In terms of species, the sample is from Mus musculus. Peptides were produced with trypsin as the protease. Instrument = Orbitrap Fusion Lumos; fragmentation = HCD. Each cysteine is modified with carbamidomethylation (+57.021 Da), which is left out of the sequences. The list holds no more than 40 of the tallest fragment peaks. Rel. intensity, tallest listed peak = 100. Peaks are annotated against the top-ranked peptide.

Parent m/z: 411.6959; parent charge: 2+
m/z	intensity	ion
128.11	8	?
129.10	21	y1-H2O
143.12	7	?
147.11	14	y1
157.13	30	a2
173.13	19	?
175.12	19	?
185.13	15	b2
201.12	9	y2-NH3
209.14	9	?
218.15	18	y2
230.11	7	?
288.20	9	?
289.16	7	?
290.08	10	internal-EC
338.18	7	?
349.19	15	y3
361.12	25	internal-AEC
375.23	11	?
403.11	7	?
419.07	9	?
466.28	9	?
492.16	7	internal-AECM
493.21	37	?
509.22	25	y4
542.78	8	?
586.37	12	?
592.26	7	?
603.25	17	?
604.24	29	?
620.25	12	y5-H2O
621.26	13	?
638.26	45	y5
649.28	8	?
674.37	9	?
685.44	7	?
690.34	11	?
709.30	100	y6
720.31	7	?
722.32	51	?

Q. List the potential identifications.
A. {"IAECMAK": "99%"}

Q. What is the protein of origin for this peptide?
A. Large ribosomal subunit protein mL64 (Gadd45gip1, Q9CR59), residues 121 to 127.

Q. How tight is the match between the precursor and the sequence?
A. The theoretical m/z is 411.6960, which gives an error of -0.4 ppm.

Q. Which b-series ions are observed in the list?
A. b2.

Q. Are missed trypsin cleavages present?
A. None present.